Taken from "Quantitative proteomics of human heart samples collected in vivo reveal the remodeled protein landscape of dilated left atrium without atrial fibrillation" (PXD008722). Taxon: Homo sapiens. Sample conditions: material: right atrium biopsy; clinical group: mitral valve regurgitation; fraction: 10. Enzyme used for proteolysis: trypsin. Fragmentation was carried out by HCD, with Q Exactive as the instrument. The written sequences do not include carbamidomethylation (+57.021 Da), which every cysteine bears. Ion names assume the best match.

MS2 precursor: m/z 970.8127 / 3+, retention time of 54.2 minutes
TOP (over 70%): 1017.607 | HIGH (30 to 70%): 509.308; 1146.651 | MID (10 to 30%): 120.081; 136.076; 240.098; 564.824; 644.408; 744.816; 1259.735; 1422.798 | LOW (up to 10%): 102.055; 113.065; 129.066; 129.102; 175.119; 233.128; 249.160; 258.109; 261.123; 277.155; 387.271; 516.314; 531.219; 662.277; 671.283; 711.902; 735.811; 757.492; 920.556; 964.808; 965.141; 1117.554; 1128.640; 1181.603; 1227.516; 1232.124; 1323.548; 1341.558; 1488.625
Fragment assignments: y8 at 1017.607, y9 at 1146.651, y8^2 at 509.308, y10 at 1259.735, imm Y at 136.076, imm F at 120.081, b2-18 at 240.098, y11 at 1422.798, y9-18^2 at 564.824, y5 at 644.408, b11^2 at 744.816, y6 at 757.492, precursor-17^3 at 965.141, b10 at 1341.558, y4 at 516.314, b10^2 at 671.283, y7 at 920.556, y1 at 175.119, b2 at 258.109, b11-18^2 at 735.811, b4-18 at 531.219, y17^2 at 1117.554, b11 at 1488.625, a1 at 102.055, y18^2 at 1181.603, y9-18 at 1128.640, PY internal at 261.123, PY-28 internal at 233.128, YL-28 internal at 249.160, YL internal at 277.155, b10-18 at 1323.548, b10-18^2 at 662.277, y3 at 387.271, y19^2 at 1232.124, y11^2 at 711.902, precursor-18^3 at 964.808, b9 at 1227.516
Best candidate: EQW(kyn)TKYEEENFYLEPYLKEVIR
Confidence: 90%
Elemental formula: C135H196N30O42; Precursor mass error: +1.3 ppm; Bonds covered: 16 of 21; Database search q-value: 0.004; Source protein: Cytochrome b-c1 complex subunit 7 (UQCRB, P14927); Protein positions: 79-100; Stretches of unproven order: E1-Q2, Y6-E9, V20-I21